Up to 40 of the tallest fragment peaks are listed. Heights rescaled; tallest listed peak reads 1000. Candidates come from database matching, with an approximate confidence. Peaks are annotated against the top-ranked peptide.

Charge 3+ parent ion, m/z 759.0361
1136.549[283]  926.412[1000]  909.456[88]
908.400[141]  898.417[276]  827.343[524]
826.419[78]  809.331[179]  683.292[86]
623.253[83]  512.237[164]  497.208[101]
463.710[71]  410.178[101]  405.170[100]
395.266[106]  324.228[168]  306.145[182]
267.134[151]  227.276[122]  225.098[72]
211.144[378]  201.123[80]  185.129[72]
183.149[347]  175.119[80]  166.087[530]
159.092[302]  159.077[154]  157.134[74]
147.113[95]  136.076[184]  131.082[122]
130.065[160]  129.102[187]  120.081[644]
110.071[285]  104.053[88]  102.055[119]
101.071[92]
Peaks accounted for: 101.07 immonium Q; 104.05 immonium M; 110.07 immonium H; 120.08 immonium F; 131.08 int. GT-CO; 157.13 int. IA-CO; 159.08 int. GT; 159.09 immonium W; 166.09 y1; 183.15 int. PI-CO; 185.13 int. IA; 201.12 int. TV; 211.14 int. PI; 225.10 b2; 267.13 y2; 306.15 y3-H2O; 324.23 int. PII; 395.27 int. PIIA; 405.17 b8-H2O 2+; 410.18 b4; 463.71 b9 2+; 497.21 b5; 512.24 b10 2+; 683.29 b6; 809.33 b8-H2O; 827.34 b8; 898.42 a9; 908.40 b9-H2O; 926.41 b9; 1136.55 b11
Rank 1: HSGQSWSGVPIIAANMDTVGTF, probability 0.90
Modified residues: none | Monoisotopic mass: 2274.0739 Da | Share of listed intensity explained: 85% | Bonds covered: 10 of 21 | Precursor neutral mass: 2274.086 Da | Cleavage: one end was not made by the enzyme | Order taken from the database: H1-S2, G3-Q4, S7-G8, I12-G20

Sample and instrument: The peptides result from digestion with trypsin. Fragmentation method: HCD.